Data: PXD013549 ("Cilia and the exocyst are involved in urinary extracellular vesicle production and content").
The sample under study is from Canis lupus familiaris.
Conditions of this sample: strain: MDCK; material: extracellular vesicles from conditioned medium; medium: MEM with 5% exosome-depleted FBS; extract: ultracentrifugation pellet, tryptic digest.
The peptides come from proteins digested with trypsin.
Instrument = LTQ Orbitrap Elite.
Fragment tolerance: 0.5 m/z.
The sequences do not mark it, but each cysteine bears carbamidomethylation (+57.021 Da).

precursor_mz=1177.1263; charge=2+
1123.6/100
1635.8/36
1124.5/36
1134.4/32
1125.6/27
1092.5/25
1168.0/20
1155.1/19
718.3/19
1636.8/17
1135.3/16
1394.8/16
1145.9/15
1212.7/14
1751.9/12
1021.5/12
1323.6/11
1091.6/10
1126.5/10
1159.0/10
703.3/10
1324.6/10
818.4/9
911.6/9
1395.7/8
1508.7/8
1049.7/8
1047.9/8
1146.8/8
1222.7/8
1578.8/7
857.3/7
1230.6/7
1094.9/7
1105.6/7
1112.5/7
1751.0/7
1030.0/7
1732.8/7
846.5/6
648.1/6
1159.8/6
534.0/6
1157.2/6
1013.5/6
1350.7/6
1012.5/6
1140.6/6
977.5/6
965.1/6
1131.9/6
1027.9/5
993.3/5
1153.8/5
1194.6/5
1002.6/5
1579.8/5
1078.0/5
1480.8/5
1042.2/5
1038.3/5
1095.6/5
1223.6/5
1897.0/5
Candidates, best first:
- TPIGSFN[Deamidated]GALATVPAHDLGSSVIK (confidence 95%)
Modified residues: deamidation on N7 | Elemental formula: C105H169N27O34 | Theoretical neutral mass: 2352.2325 Da | Error: +2.3 ppm | Explained intensity: 54% | Organism: Canis lupus | Observed mass: 2352.238 Da | Residues whose order the peaks leave open: T1-P2, G4-F6, P14-H16, L18-K24
Peak identities: 703.3 -> y7 | 718.3 -> b7 | 818.4 -> y8 | 846.5 -> b9 | 1002.6 -> a11 | 1012.5 -> b11-H2O | 1013.5 -> b11-NH3 | 1021.5 -> y21²⁺ | 1078.0 -> y22²⁺ | 1105.6 -> y11-H2O | 1123.6 -> y11 | 1124.5 -> y11 13C | 1168.0 -> p-H2O²⁺ | 1212.7 -> b13-H2O | 1222.7 -> y12 | 1223.6 -> y12 13C | 1230.6 -> b13 | 1323.6 -> y13 | 1324.6 -> y13 13C | 1394.8 -> y14 | 1395.7 -> y14 13C | 1578.8 -> y16 | 1579.8 -> y16 13C | 1635.8 -> y17 | 1636.8 -> y17 13C | 1732.8 -> y18-H2O | 1751.0 -> y18